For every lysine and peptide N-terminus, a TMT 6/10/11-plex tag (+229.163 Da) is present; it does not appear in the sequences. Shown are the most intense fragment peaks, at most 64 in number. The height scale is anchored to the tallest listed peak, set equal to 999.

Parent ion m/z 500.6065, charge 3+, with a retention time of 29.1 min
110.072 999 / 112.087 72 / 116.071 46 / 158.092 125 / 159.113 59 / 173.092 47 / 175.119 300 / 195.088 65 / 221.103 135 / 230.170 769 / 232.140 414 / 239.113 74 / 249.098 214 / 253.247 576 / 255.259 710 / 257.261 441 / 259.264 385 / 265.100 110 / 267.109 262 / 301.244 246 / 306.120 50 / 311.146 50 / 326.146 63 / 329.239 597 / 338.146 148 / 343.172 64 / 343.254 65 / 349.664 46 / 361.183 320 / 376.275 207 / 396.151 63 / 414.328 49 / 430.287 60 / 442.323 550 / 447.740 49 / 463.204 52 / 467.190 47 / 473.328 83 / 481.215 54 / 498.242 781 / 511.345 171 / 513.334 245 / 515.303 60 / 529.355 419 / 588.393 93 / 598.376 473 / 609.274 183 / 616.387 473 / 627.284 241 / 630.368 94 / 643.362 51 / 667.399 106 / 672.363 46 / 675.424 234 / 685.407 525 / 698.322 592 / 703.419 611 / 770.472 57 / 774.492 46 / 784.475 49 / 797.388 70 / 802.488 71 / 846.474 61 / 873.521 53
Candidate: VLSSSVAEHEGR
Estimated probability: 99%
Could also be: none found
Molecular formula: C60[13C]4H107N18[15N]O22 | Cleavages seen: 11 of 11 | Source protein: PsbP domain-containing protein 4 (KIW84_052493, A0A9D4WMT5) | Protein positions: 206-217
Fragment annotation:
ion	m/z
H immonium	110.072
y4	498.242
cleaved tag	230.170
b5	703.419
b1	329.239
y6	698.322
b2	442.323
b5-H2O	685.407
b4	616.387
b4-H2O	598.376
b3	529.355
y2	232.140
y3	361.183
y1	175.119
int(EH)	267.109
a1	301.244
y5	627.284
a5	675.424
int(EH-H2O)	249.098
y5-H2O	609.274
b3-H2O	511.345
int(AEH)	338.146
y1-NH3	158.092
a4	588.393
int(EH-CO)	239.113
R-NH3 immonium	112.087
b6	802.488
y7	797.388
y3-H2O	343.172
int(EHE)	396.151
y4-NH3	481.215
b7	873.521
a2	414.328
b6-H2O	784.475
int(AEHE)	467.190
a6	774.492
y6^2	349.664

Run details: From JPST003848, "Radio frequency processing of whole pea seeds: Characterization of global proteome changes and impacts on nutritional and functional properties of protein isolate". The sample was obtained from Lathyrus oleraceus subsp. oleraceus. Sample details: material: seed protein isolate. The proteins were cleaved with trypsin. Measured on Q Exactive.